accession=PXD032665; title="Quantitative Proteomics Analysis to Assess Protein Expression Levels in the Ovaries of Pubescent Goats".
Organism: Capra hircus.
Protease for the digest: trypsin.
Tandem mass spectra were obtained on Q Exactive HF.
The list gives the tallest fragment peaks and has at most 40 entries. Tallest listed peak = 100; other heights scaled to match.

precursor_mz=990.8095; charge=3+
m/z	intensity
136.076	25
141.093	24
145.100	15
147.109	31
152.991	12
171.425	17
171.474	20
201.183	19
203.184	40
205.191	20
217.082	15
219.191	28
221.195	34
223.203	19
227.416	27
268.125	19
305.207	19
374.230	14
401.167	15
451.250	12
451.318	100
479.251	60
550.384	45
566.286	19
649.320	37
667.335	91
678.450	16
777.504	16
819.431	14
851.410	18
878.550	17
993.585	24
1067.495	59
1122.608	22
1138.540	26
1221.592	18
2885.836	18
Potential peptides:
- [iTRAQ8plex]-C[Propionamide]STPSTDATM[Oxidation]QGNYEDTVQVK[iTRAQ8plex] - probable, 90%
Theoretical neutral mass: 2969.4208 Da; Precursor error: -4.7 ppm; Share of listed intensity explained: 61%; Bond coverage: 13 of 20; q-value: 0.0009; Observed mass: 2969.407 Da; Residues the ladder does not order: P4-S5, T6-D7, T9-Y14
Assigned peaks:
y1 451.318
y2 550.384
y3 678.450
y4 777.504
y5 878.550
y6 993.585
y7 1122.608
b1 479.251
b2 566.286
b3 667.335
b5 851.410
b7 1067.495
b8 1138.540
b3-H2O 649.320
b9-H2O 1221.592
int TD 217.082
int PSTD 401.167
Y immonium 136.076